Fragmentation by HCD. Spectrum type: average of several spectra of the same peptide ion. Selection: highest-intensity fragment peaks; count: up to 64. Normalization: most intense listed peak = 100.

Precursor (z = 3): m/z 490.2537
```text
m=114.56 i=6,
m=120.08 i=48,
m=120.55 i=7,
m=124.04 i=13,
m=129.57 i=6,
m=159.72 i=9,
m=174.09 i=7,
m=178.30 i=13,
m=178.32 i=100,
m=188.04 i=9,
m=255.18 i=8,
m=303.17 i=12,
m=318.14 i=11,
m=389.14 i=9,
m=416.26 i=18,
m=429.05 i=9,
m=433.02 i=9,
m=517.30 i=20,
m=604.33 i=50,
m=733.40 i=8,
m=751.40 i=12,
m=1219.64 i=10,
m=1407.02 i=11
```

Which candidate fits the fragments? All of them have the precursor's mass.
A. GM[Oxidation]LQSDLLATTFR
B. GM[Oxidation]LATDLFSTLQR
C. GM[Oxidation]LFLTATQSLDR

Answer: B
Matched b and y ion counts: 1 for A, 6 for B and 1 for C.

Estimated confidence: 99%
Ions assigned:
604.33 y5
120.08 imm. F
517.30 y4
416.26 y3
303.17 y2
751.40 y6
318.14 b3
733.40 y6-18